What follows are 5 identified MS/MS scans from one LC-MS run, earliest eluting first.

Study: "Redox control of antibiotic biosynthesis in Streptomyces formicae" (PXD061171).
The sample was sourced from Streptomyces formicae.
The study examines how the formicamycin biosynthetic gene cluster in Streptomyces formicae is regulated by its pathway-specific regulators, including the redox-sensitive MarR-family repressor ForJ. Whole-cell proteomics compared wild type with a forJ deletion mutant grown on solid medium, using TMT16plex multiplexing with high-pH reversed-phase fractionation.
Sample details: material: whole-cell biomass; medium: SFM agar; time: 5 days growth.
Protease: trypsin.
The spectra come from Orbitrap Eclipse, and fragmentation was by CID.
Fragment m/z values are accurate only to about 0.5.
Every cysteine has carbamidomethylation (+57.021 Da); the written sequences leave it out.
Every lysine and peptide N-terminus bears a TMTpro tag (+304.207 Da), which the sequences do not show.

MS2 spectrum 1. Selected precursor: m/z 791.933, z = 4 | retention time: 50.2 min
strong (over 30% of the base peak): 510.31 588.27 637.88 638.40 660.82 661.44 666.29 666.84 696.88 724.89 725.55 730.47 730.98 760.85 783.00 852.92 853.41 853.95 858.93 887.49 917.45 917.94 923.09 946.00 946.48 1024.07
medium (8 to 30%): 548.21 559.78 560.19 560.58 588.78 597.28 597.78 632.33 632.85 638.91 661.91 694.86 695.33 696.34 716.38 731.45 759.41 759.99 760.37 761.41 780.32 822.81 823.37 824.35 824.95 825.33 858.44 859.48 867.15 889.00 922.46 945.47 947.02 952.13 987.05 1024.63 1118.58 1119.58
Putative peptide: AAQASASAGVGVGGAGAGAGAGAGTGSVSRPK with an M+1 precursor
P(correct): 85%
Also possible: anything else 15%
Annotation: [(548.21, "y2+"), (824.35, "y16++"), (853.41, "y17++"), (858.93, "b19++"), (917.45, "y19++"), (922.46, "b21++"), (946.00, "y20++"), (1118.58, "b10+")]

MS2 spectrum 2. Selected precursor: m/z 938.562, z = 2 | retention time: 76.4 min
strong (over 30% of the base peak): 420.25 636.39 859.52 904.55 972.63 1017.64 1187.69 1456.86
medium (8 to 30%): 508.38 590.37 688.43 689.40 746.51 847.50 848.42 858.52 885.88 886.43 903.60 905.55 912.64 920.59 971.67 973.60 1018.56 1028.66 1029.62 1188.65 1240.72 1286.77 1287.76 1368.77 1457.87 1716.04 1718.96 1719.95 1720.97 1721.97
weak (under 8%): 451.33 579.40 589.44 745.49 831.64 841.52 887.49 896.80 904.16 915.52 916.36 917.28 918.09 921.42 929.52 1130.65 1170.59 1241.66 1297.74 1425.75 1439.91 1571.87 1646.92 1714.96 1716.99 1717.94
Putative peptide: N[Deamidated]GIVGIIGPNGAGK
P(correct): 98%
Also possible: n/a
Annotation: [(420.25, "b1+"), (451.33, "y1+"), (508.38, "y2+"), (579.40, "y3+"), (590.37, "b3+"), (636.39, "y4+"), (689.40, "b4+"), (746.51, "b5+"), (831.64, "a6+"), (841.52, "b6-H2O+"), (847.50, "y6+"), (848.42, "y6+ isotope"), (859.52, "b6+"), (904.55, "y7+"), (905.55, "y7+ isotope"), (929.52, "prec-H2O++"), (972.63, "b7+"), (973.60, "b7+ isotope"), (1017.64, "y8+"), (1018.56, "y8+ isotope"), (1029.62, "b8+"), (1130.65, "y9+"), (1170.59, "y10-NH3+"), (1187.69, "y10+"), (1188.65, "y10+ isotope"), (1240.72, "b10+"), (1241.66, "b10+ isotope"), (1286.77, "y11+"), (1287.76, "y11+ isotope"), (1297.74, "b11+"), (1368.77, "b12+"), (1425.75, "b13+"), (1439.91, "y13-NH3+"), (1456.86, "y13+"), (1457.87, "y13+ isotope")]

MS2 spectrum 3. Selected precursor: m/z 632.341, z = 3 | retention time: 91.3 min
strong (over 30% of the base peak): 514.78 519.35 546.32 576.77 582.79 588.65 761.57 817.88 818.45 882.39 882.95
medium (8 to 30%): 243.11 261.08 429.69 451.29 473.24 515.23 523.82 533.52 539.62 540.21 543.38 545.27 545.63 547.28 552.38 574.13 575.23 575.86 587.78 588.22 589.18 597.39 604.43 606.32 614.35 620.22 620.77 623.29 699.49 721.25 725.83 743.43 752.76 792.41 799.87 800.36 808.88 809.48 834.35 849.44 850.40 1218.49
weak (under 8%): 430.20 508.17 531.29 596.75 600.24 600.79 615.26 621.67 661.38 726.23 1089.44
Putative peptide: AAVPSGASTGAFEAIEL
P(correct): 90%
Also possible: n/a
Annotation: [(243.11, "y2-H2O+"), (261.08, "y2+"), (473.24, "b8++"), (514.78, "b9-H2O++"), (523.82, "b9++"), (543.38, "b10-H2O++"), (546.32, "b3+"), (547.28, "b3+ isotope"), (552.38, "b10++"), (574.13, "y5+"), (587.78, "b11++"), (661.38, "b12++"), (721.25, "y6+"), (725.83, "b13++"), (761.57, "b14++"), (792.41, "y7+"), (808.88, "b15-H2O++"), (817.88, "b15++"), (849.44, "y8+"), (850.40, "y8+ isotope"), (882.95, "b16++")]

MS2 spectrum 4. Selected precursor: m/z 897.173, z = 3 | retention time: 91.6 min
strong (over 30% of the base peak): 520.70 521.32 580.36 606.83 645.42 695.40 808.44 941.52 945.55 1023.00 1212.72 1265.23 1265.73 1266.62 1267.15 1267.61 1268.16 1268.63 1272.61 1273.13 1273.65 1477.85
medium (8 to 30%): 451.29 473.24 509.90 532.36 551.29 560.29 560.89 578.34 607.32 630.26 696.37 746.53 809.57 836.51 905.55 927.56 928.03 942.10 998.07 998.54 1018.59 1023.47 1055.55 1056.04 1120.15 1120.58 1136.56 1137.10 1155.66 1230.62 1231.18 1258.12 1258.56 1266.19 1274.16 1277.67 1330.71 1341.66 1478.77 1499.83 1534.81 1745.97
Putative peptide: INLPYITASAEGPLHLDEK
P(correct): 99%
Also possible: n/a
Annotation: [(451.29, "y1+"), (473.24, "y5++"), (509.90, "b6++"), (532.36, "b2+"), (578.34, "y7++"), (580.36, "y2+"), (606.83, "y8++"), (645.42, "b3+"), (695.40, "y3+"), (696.37, "y3+ isotope"), (808.44, "y4+"), (809.57, "y4+ isotope"), (836.51, "y13++"), (905.55, "b5+"), (927.56, "y5-H2O+"), (941.52, "b15++"), (945.55, "y5+"), (998.07, "b16++"), (1018.59, "b6+"), (1023.00, "y16++"), (1055.55, "b17++"), (1120.15, "b18++"), (1137.10, "y18++"), (1155.66, "y7+"), (1212.72, "y8+"), (1277.67, "b9+"), (1341.66, "y9+"), (1477.85, "b11+"), (1478.77, "b11+ isotope"), (1499.83, "y11+"), (1534.81, "b12+")]

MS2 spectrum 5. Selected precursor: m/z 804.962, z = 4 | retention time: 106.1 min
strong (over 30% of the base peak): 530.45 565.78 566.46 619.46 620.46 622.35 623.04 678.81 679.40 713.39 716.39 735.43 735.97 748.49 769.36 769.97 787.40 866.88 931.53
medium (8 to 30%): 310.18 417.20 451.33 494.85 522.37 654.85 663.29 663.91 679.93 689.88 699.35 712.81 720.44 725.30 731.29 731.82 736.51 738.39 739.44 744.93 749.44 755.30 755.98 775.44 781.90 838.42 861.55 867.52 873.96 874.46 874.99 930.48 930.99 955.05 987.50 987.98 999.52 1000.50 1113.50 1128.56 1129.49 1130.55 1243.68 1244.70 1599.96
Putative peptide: QVGADNVAAIIIEPVLGEGGFIEPAK with an M+1 precursor
P(correct): 90%
Also possible: n/a
Annotation: [(310.18, "y3++"), (451.33, "y1+"), (522.37, "y2+"), (530.45, "b8++"), (619.46, "y3+"), (620.46, "y3+ isotope"), (654.85, "y10++"), (748.49, "y4+"), (749.44, "y4+ isotope"), (775.44, "b5+"), (861.55, "y5+"), (874.46, "y14++"), (930.99, "y15++"), (955.05, "b16++"), (987.50, "y16++"), (1113.50, "b9-NH3+"), (1243.68, "b10+"), (1244.70, "b10+ isotope")]